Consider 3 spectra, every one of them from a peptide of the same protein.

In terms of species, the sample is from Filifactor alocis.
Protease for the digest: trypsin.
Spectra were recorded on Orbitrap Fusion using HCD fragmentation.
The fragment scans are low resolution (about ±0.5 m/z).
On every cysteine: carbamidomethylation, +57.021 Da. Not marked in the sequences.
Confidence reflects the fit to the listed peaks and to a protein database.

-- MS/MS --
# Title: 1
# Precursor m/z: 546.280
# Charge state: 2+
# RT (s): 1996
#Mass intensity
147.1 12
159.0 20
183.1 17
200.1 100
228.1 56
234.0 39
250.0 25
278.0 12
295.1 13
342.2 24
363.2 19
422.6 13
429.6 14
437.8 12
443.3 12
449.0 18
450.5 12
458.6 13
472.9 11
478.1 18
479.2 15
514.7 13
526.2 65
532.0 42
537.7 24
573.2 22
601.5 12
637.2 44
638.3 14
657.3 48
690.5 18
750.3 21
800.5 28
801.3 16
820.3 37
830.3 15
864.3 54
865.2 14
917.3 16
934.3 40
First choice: NLNLGTGQM(+15.99)K
Posterior probability: 0.99
Fragment matches:
147.1 → y1
200.1 → a2
228.1 → b2
342.2 → b3
479.2 → y4
637.2 → y6
638.3 → y6 iso1
750.3 → y7
864.3 → y8
865.2 → y8 iso1

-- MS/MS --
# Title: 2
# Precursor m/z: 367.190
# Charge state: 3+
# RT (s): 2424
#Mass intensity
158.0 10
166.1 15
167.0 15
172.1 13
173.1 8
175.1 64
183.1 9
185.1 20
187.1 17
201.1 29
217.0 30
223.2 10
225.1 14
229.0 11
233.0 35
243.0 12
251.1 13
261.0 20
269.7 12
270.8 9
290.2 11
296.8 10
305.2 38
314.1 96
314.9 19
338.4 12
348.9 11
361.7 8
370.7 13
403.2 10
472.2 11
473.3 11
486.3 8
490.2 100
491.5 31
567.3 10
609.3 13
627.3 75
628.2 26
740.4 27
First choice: VEMIHSLDR
Posterior probability: 0.99
Fragment matches:
158.0 → y1-17
175.1 → y1
201.1 → a2
229.0 → b2
290.2 → y2
296.8 → b5-18^2+
305.2 → y5-18^2+ or b5^2+
314.1 → y5^2+
370.7 → y6^2+
403.2 → y3
490.2 → y4
627.3 → y5
628.2 → y5 iso1
740.4 → y6

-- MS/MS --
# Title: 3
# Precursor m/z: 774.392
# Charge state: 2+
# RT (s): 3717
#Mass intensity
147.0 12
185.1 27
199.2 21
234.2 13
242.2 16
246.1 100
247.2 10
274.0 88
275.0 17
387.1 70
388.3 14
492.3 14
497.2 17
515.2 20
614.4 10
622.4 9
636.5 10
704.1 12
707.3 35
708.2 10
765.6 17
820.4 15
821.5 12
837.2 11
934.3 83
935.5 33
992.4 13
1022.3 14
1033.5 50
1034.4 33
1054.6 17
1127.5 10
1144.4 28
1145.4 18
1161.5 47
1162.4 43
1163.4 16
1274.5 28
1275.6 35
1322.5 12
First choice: CLIQVNISQEESK
Posterior probability: 0.99
Fragment matches:
147.0 → y1
234.2 → y2
246.1 → a2
274.0 → b2
387.1 → b3
388.3 → b3 iso1
492.3 → y4
497.2 → b4-18
515.2 → b4
614.4 → b5
707.3 → y6
708.2 → y6 iso1
765.6 → precursor-18^2+
820.4 → y7
934.3 → y8
935.5 → y8 iso1
1033.5 → y9
1034.4 → y9 iso1
1144.4 → y10-17
1145.4 → y10-17 iso1
1161.5 → y10
1162.4 → y10 iso1
1274.5 → y11

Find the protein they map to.
Pyridoxal phosphate homeostasis protein (HMPREF0389_01068, D6GQU3).

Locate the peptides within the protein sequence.
VEMIHSLDR (91-99), CLIQVNISQEESK (119-131), NLNLGTGQMK (187-196).

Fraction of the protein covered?
Residue count: 32 covered of 230 total (14%).